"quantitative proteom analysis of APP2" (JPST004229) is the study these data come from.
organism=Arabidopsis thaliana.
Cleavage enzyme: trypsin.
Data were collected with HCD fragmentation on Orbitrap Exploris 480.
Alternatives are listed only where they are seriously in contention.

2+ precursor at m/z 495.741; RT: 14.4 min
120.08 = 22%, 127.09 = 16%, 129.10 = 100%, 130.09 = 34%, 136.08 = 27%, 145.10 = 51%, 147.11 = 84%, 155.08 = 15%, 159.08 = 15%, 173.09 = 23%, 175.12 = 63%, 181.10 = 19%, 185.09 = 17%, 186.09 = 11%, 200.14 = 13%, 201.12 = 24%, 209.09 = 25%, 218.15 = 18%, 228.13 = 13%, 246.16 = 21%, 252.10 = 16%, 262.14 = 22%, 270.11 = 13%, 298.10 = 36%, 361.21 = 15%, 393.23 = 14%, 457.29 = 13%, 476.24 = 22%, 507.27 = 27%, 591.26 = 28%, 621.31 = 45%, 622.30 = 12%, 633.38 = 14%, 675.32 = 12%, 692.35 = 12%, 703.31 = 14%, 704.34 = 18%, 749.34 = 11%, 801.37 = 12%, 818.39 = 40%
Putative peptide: ATNIDDVDK
Probability correct: 99%
Alternative assignments: -
Intensity explained: 47% | Bonds covered: 7 of 8 | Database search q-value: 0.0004 | Measured neutral mass: 989.467 Da | Order taken from the database: A1-T2
Interpreted peaks: 147.11 (y1) | 262.14 (y2) | 361.21 (y3) | 476.24 (y4) | 591.26 (y5) | 704.34 (y6) | 818.39 (y7) | 173.09 (b2) | 129.10 (y1-H2O) | 130.09 (y1-NH3) | 801.37 (y7-NH3) | 155.08 (b2-H2O) | 270.11 (b3-NH3) | 145.10 (a2)